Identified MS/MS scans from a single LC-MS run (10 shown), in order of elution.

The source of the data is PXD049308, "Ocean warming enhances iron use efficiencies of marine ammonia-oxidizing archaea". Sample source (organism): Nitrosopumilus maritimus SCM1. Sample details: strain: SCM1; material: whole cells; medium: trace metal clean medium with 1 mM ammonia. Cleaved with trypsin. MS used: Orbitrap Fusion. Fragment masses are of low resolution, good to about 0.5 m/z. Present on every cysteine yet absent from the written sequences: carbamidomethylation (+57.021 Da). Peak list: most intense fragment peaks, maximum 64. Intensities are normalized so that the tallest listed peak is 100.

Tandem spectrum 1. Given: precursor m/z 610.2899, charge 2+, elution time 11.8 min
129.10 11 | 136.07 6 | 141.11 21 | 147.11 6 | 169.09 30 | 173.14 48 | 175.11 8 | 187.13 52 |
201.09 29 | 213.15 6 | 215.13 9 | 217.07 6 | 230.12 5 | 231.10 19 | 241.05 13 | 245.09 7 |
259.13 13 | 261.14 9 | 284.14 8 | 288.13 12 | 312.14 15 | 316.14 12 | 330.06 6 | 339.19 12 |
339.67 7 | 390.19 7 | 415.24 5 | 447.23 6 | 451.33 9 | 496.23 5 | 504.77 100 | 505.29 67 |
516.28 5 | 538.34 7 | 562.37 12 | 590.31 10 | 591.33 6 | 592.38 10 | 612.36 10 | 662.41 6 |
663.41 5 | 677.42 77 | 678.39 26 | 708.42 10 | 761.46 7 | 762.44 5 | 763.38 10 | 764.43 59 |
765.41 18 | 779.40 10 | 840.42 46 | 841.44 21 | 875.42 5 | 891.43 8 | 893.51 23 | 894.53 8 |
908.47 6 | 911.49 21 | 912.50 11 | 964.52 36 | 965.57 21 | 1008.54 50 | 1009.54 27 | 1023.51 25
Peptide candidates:
* NDTEVAPGNFR (good)
Peak assignments: 175.11 = y1 | 213.15 = b2-NH3 | 230.12 = b2 | 590.31 = y5 | 612.36 = b6-H2O

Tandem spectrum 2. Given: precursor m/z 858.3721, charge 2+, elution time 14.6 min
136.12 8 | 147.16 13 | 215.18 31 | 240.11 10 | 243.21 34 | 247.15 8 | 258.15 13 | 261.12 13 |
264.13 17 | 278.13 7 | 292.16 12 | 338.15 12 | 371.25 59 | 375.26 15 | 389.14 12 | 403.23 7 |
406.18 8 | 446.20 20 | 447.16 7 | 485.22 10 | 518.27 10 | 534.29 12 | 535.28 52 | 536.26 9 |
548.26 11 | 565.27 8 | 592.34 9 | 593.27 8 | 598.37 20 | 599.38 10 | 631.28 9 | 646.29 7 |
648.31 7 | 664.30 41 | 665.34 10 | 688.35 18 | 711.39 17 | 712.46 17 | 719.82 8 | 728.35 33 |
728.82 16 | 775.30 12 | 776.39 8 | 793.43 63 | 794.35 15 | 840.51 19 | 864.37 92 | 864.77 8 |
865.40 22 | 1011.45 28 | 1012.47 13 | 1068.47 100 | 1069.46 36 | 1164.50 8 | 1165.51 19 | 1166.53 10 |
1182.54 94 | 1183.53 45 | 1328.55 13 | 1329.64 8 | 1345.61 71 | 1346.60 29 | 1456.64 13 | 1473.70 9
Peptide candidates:
* LEQYNGFAEECNNK (firm)
Peak assignments: 136.12 = imm Y | 147.16 = y1 | 215.18 = a2 | 243.21 = b2 | 261.12 = y2 | 371.25 = b3 | 375.26 = y3 | 518.27 = y4-NH3 | 534.29 = b4 | 535.28 = y4 | 536.26 = y4 13C | 631.28 = b5-NH3 | 646.29 = y5-H2O | 648.31 = b5 | 664.30 = y5 | 665.34 = y5 13C | 688.35 = b6-NH3 | 775.30 = y6-H2O | 793.43 = y6 | 794.35 = y6 13C | 864.37 = y7 | 1011.45 = y8 | 1012.47 = y8 13C | 1068.47 = y9 | 1069.46 = y9 13C | 1165.51 = y10-NH3 | 1166.53 = y10-NH3 13C | 1182.54 = y10 | 1183.53 = y10 13C | 1328.55 = y11-NH3 | 1329.64 = y11-NH3 13C | 1345.61 = y11 | 1346.60 = y11 13C | 1456.64 = y12-NH3 | 1473.70 = y12

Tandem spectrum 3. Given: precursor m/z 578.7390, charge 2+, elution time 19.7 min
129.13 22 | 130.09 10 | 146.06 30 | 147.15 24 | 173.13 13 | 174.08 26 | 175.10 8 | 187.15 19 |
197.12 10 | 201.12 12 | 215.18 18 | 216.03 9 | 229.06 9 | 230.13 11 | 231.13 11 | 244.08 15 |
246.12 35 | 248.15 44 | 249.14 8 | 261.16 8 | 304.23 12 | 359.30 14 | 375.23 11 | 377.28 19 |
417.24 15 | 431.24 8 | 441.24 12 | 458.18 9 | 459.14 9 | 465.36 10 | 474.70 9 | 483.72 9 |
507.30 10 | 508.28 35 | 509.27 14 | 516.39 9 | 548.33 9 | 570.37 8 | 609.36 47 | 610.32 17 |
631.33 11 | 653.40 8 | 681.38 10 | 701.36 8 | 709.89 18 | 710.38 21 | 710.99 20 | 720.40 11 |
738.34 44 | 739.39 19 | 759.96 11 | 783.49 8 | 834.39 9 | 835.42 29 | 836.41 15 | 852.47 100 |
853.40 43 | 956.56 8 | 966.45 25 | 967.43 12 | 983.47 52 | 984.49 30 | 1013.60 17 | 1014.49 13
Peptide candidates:
* (+42.01)-MMNETMETK (firm)
Peak assignments: 129.13 = y1-H2O | 146.06 = a1 | 147.15 = y1 | 174.08 = b1 | 248.15 = y2 | 377.28 = y3 | 508.28 = y4 | 509.27 = y4 13C | 548.33 = b4 | 609.36 = y5 | 610.32 = y5 13C | 631.33 = b5-H2O | 720.40 = y6-H2O | 738.34 = y6 | 739.39 = y6 13C | 834.39 = y7-H2O | 835.42 = y7-NH3 | 836.41 = y7-NH3 13C | 852.47 = y7 | 853.40 = y7 13C | 966.45 = y8-NH3 | 967.43 = y8-NH3 13C | 983.47 = y8 | 984.49 = y8 13C

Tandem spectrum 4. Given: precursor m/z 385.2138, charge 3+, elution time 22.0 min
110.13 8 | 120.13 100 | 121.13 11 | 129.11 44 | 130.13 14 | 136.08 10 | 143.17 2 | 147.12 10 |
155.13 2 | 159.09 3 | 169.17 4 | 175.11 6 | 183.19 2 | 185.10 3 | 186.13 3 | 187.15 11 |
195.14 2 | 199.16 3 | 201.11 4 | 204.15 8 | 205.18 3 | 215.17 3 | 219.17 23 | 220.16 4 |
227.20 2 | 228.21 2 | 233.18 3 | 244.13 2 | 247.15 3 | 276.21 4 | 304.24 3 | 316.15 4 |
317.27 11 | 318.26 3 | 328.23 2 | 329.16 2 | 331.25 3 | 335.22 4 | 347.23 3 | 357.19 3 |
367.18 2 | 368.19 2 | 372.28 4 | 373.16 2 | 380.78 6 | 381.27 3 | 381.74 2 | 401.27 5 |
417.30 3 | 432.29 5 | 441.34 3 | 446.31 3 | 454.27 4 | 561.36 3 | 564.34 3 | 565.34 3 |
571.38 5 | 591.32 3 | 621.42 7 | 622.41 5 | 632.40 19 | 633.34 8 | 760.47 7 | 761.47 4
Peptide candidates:
* FVFKAEDLGK (firm)
Peak assignments: 120.13 = imm F | 129.11 = y1-H2O | 147.12 = y1 | 186.13 = y2-H2O | 187.15 = y2-NH3 | 204.15 = y2 | 219.17 = a2 | 247.15 = b2 | 317.27 = y3 | 380.78 = y7++ | 432.29 = y4 | 454.27 = y8++ | 561.36 = y5 | 632.40 = y6 | 633.34 = y6 13C | 760.47 = y7 | 761.47 = y7 13C

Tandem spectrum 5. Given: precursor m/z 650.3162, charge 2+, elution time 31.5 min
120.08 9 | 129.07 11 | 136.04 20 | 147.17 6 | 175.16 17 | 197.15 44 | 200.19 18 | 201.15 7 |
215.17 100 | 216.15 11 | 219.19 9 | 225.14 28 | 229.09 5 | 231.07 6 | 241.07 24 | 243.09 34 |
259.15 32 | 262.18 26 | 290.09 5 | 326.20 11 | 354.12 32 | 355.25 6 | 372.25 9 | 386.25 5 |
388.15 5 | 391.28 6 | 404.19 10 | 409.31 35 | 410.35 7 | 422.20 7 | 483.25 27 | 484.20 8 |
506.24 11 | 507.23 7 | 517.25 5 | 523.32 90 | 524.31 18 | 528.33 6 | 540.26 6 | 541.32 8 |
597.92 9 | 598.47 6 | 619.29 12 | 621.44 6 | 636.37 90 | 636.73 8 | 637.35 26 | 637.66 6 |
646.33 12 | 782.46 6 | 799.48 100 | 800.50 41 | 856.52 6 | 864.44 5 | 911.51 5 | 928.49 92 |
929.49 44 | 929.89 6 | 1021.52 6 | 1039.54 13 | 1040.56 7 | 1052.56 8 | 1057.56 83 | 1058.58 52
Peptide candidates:
* ELEEYLNFSR (firm)
Peak assignments: 120.08 = imm F | 136.04 = imm Y | 175.16 = y1 | 215.17 = a2 | 225.14 = b2-H2O | 243.09 = b2 | 262.18 = y2 | 354.12 = b3-H2O | 355.25 = b3-H2O 13C | 372.25 = b3 | 409.31 = y3 | 410.35 = y3 13C | 483.25 = b4-H2O | 506.24 = y4-NH3 | 523.32 = y4 | 524.31 = y4 13C | 619.29 = y5-NH3 | 636.37 = y5 | 646.33 = b5-H2O | 782.46 = y6-NH3 | 799.48 = y6 | 800.50 = y6 13C | 911.51 = y7-NH3 | 928.49 = y7 | 929.49 = y7 13C | 1021.52 = b8-NH3 | 1039.54 = y8-H2O | 1057.56 = y8 | 1058.58 = y8 13C

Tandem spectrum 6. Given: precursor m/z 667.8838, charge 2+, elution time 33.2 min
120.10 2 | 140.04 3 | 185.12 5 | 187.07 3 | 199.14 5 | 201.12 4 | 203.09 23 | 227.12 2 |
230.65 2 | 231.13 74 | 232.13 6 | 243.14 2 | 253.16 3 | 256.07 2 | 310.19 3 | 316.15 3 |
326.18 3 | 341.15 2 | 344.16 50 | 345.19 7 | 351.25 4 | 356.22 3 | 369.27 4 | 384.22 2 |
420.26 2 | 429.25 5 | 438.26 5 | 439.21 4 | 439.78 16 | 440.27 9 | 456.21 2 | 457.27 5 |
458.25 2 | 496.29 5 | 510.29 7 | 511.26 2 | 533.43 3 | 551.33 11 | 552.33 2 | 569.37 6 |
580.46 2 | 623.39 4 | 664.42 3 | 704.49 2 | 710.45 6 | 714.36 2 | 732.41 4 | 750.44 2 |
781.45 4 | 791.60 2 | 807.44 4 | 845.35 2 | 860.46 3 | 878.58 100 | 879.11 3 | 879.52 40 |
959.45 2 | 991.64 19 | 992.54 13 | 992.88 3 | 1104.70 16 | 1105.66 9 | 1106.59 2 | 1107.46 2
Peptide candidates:
* TEILPASISIYK (firm)
Peak assignments: 203.09 = a2 | 231.13 = b2 | 310.19 = y2 | 316.15 = a3 | 326.18 = b3-H2O | 344.16 = b3 | 429.25 = a4 | 439.78 = y8++ | 457.27 = b4 | 458.25 = b4 13C | 496.29 = y9++ | 510.29 = y4 | 511.26 = y4 13C | 623.39 = y5 | 710.45 = y6 | 781.45 = y7 | 807.44 = b8-H2O | 860.46 = y8-H2O | 878.58 = y8 | 991.64 = y9 | 992.54 = y9 13C | 1104.70 = y10 | 1105.66 = y10 13C

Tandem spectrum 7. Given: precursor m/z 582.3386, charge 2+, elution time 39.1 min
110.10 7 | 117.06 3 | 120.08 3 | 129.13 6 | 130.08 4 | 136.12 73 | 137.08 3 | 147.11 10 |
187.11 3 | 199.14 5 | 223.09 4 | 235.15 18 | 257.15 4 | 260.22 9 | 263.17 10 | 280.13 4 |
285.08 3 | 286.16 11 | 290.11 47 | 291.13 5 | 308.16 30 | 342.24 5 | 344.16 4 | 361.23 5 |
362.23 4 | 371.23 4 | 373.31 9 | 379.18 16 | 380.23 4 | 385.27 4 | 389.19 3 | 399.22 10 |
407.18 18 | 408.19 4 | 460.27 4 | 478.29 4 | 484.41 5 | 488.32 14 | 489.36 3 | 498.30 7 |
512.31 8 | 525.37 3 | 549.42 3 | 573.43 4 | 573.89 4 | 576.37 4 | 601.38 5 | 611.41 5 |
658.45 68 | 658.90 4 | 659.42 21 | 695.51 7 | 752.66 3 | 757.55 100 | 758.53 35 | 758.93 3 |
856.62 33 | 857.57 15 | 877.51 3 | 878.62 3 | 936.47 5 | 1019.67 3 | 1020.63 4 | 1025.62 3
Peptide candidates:
* GSYVVGLDLLK (firm)
Peak assignments: 117.06 = a2 | 129.13 = y1-H2O | 136.12 = imm Y | 147.11 = y1 | 260.22 = y2 | 280.13 = a3 | 290.11 = b3-H2O | 308.16 = b3 | 373.31 = y3 | 379.18 = a4 | 389.19 = b4-H2O | 407.18 = b4 | 408.19 = b4 13C | 478.29 = a5 | 488.32 = y4 | 489.36 = y4 13C | 573.43 = p-H2O++ | 601.38 = y5 | 658.45 = y6 | 757.55 = y7 | 758.53 = y7 13C | 856.62 = y8 | 857.57 = y8 13C | 1019.67 = y9

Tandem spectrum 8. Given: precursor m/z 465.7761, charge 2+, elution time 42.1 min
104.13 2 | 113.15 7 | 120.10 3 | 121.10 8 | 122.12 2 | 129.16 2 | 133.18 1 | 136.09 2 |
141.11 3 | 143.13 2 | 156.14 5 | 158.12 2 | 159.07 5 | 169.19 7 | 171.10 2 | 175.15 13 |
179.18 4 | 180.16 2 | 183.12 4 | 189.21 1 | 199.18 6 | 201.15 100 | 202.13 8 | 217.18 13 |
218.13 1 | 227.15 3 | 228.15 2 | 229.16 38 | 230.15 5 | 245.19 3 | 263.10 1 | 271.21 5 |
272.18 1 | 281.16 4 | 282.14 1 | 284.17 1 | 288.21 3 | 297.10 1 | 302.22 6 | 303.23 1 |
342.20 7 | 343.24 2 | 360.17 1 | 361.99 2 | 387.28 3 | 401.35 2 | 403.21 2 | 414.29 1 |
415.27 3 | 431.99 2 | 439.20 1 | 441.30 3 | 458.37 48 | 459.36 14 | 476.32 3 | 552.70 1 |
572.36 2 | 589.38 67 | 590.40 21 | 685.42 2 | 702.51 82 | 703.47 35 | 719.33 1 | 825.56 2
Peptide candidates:
* DILMGLIR (firm)
Peak assignments: 175.15 = y1 | 201.15 = a2 | 229.16 = b2 | 271.21 = y2-NH3 | 288.21 = y2 | 342.20 = b3 | 401.35 = y3 | 441.30 = y4-NH3 | 458.37 = y4 | 459.36 = y4 13C | 572.36 = y5-NH3 | 589.38 = y5 | 590.40 = y5 13C | 685.42 = y6-NH3 | 702.51 = y6 | 703.47 = y6 13C

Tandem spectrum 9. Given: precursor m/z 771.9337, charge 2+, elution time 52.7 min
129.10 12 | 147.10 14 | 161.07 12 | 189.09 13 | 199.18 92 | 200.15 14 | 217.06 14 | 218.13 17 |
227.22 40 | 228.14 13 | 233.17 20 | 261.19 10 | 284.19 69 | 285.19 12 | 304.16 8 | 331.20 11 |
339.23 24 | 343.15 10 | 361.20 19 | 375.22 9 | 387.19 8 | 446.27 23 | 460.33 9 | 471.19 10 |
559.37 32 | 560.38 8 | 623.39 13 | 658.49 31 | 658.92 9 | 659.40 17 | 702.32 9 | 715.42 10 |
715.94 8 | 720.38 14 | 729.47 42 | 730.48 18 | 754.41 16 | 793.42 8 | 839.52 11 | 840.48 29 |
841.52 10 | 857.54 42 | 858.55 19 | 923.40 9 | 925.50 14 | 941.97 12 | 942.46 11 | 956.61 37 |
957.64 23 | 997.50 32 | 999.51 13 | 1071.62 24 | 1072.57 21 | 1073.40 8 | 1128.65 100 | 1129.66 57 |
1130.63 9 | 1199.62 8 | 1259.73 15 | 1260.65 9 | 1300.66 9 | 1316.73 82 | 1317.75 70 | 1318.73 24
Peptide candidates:
* LLGMGDVQAVLDLAK (firm)
Peak assignments: 129.10 = y1-H2O | 147.10 = y1 | 199.18 = a2 | 218.13 = y2 | 227.22 = b2 | 284.19 = b3 | 331.20 = y3 | 387.19 = a4 | 446.27 = y4 | 559.37 = y5 | 560.38 = y5 13C | 658.49 = y6 | 658.92 = y13++ | 715.42 = y14++ | 729.47 = y7 | 730.48 = y7 13C | 839.52 = y8-H2O | 840.48 = y8-NH3 | 841.52 = y8-NH3 13C | 857.54 = y8 | 858.55 = y8 13C | 956.61 = y9 | 957.64 = y9 13C | 1071.62 = y10 | 1128.65 = y11 | 1129.66 = y11 13C | 1259.73 = y12 | 1260.65 = y12 13C | 1316.73 = y13 | 1317.75 = y13 13C

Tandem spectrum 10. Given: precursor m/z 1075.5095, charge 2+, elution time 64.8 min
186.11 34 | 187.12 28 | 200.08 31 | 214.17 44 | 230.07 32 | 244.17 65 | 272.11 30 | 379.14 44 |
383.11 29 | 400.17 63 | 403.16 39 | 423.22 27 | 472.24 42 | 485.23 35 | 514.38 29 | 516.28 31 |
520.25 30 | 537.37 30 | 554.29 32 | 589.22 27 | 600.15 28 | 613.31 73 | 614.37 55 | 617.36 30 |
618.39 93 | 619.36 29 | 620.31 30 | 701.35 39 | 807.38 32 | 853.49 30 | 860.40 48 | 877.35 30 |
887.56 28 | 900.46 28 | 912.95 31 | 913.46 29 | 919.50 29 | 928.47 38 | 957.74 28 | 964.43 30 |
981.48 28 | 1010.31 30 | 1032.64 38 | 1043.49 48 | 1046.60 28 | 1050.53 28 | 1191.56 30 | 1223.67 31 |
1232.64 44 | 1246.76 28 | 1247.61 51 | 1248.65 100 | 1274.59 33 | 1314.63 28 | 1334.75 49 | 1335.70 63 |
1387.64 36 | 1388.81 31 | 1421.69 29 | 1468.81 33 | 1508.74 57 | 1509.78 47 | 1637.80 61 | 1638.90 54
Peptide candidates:
* INGDIESSSGFDTTISFFGR (firm)
Peak assignments: 200.08 = a2 | 214.17 = y2-H2O | 379.14 = y3 | 383.11 = b4-NH3 | 400.17 = b4 | 485.23 = a5 | 613.31 = y5 | 701.35 = a7 | 928.47 = y8 | 1043.49 = y9 | 1247.61 = y11 | 1334.75 = y12 | 1421.69 = y13 | 1508.74 = y14 | 1509.78 = y14 13C | 1637.80 = y15 | 1638.90 = y15 13C